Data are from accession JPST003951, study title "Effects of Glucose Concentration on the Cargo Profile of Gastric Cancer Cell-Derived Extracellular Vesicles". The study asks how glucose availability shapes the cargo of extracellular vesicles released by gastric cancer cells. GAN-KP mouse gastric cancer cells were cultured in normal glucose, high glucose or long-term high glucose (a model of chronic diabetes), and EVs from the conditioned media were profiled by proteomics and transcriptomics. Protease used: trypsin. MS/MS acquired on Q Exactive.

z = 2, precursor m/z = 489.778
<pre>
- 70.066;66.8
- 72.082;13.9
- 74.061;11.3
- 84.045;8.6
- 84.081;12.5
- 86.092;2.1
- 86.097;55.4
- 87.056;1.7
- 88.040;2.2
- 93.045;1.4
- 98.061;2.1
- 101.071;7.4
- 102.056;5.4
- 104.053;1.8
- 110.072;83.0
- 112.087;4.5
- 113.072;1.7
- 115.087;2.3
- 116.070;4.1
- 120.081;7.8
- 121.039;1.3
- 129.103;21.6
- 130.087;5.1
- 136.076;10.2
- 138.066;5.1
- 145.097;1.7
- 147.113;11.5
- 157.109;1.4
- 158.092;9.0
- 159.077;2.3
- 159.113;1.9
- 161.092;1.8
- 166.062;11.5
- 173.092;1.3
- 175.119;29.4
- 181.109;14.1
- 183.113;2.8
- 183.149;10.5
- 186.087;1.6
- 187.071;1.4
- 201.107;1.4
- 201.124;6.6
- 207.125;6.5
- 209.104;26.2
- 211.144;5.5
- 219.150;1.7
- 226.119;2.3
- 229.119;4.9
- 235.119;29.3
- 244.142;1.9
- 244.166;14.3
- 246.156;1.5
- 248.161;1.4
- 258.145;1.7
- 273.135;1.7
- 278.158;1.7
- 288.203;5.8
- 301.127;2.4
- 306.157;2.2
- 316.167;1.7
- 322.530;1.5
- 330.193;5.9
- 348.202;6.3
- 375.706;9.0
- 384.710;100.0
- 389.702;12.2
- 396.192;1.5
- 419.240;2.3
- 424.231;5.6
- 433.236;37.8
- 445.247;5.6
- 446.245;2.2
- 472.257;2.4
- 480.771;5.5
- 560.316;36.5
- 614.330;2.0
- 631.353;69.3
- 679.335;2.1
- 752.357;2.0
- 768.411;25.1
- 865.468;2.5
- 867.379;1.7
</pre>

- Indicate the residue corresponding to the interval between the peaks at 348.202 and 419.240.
  The gap comes to 71.038. The residue that fits is alanine (A), residue mass 71.037.

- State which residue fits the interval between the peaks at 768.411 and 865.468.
  Spacing 97.057 -> proline (P), residue mass 97.053.

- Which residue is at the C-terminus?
  Arginine, i.e. R.

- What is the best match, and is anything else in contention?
  1) LPHAGTQVR | very high

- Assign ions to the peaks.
  y1 175.12, y5 560.32, y6 631.35, y7 768.41, y7 2+ 384.71, y8 865.47, y8 2+ 433.24, b2 211.14, b3 348.20, b4 419.24, y1-H2O 157.11, y1-NH3 158.09, y6-NH3 614.33, y7-H2O 2+ 375.71, y8-H2O 2+ 424.23, b3-H2O 330.19, a2 183.15, p-H2O 2+ 480.77, int GT 159.08, int HA-CO 181.11, int PH-CO 207.13, int HA 209.10, int PH 235.12, int PHA 306.16, imm. P 70.07, imm. V 72.08, imm. T 74.06, imm. Q-NH3 84.05, imm. L/I 86.10, imm. Q 101.07, imm. H 110.07, imm. R-NH3 112.09

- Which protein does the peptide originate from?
  Integrin alpha-6 (Itga6, Q61739), residues 990 to 998 (shared; other genes: 1).

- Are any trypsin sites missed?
  There are none.